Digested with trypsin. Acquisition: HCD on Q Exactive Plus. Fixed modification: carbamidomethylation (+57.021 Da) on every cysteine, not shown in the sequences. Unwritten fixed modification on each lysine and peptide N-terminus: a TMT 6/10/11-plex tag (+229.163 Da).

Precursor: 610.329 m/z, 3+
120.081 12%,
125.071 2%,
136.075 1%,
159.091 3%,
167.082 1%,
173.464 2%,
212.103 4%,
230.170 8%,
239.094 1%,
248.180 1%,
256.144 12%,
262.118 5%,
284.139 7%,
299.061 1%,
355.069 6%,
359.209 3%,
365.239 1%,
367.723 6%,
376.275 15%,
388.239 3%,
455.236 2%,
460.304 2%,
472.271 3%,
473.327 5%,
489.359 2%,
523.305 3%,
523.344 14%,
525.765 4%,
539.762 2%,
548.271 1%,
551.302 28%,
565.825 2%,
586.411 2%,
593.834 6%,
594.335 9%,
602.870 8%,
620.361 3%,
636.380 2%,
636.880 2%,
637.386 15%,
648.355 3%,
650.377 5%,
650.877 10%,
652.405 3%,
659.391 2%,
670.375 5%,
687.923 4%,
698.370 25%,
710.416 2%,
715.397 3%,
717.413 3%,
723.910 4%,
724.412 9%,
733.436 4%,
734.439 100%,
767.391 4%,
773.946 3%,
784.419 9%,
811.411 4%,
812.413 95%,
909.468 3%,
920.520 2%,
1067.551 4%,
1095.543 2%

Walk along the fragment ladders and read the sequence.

Neutral mass 1827.965 Da (precursor m/z 610.329, 3+).

y series read C-terminus first; origin at water plus a proton (19.018):
y1 376.275: +357.257 = K(+229.16)
y2 523.344: +147.069 = F
y3 637.386: +114.042 = N
y4 734.439: +97.053 = P
y5 920.520: +186.081 = W
Gap between the last y ion and the whole peptide (MH+): 908.45 = residues left unassigned

Beginning at a proton (1.007), read the b ions from the N-terminus:
b2 388.239: +387.232 = a gap that could be A + S, or G + T, after taking off the terminal +229.16
b3 551.302: +163.063 = Y
b4 698.370: +147.068 = F
b5 812.413: +114.043 = N
b6 909.468: +97.055 = P
b7 1095.543: +186.075 = W

The steps fix {387.232}YFNPWPNFK, where a mass stands for residues that they leave open.

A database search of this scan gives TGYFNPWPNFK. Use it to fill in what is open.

(tmt)-TG accounts for the 387.232 gap (calc. 387.232).
Calculated mass 1827.971 Da; observed 1827.965 Da.

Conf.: 0.99
Fragment ions:
m/z 120.08: Imm-F
m/z 136.08: Imm-Y
m/z 159.09: Imm-W
m/z 212.10: internal NP
m/z 230.17: cleaved tag
m/z 256.14: internal PW-CO
m/z 262.12: internal FN
m/z 284.14: internal PW
m/z 359.21: y4-NH3^2
m/z 367.72: y4^2
m/z 376.28: y1
m/z 388.24: b2
m/z 523.31: a3
m/z 523.34: y2
m/z 551.30: b3
m/z 620.36: y3-NH3
m/z 637.39: y3
m/z 670.38: a4
m/z 698.37: b4
m/z 717.41: y4-NH3
m/z 734.44: y4
m/z 784.42: a5
m/z 812.41: b5
m/z 909.47: b6
m/z 920.52: y5
m/z 1067.55: a7
m/z 1095.54: b7